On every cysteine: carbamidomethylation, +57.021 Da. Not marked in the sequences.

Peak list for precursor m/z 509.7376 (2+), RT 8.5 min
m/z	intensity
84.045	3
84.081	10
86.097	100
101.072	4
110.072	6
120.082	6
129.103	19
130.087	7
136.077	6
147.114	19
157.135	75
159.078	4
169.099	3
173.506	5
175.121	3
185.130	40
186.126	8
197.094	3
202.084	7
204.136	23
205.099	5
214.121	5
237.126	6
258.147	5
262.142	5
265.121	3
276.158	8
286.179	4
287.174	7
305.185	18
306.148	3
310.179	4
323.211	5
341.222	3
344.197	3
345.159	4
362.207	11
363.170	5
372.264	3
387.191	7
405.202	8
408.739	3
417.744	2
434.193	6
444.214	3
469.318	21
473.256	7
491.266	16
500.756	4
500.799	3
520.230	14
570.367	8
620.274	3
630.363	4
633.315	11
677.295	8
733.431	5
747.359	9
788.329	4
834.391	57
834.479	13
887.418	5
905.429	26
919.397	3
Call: VNQGWGDDK
Probability correct: 0.90
Modified residues: none
Explained intensity: 15%
Organism: Saccharomyces cerevisiae
Measured neutral mass: 1017.461 Da
Order taken from the database: G6-D7
Annotated peaks: 129.10 -> y1-H2O, 147.11 -> y1, 84.08 -> immonium K-NH3, 677.30 -> y6, 186.13 -> a2, 130.09 -> y1-NH3, 434.19 -> y4, 214.12 -> b2, 262.14 -> y2, 788.33 -> y7-NH3, 101.07 -> immonium Q, 919.40 -> y8, 84.05 -> immonium Q-NH3, 197.09 -> b2-NH3, 620.27 -> y5

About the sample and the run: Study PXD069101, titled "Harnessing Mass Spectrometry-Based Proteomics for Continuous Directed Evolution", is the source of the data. This one is from Saccharomyces cerevisiae. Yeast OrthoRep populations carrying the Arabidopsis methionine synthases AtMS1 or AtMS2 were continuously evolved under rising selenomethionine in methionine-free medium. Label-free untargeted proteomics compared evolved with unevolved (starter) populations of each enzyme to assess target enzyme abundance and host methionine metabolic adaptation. Conditions of this sample: method: nano C18 LC, Orbitrap Fusion DDA, label-free. Protein digestion was performed with trypsin. The method of fragmentation was HCD.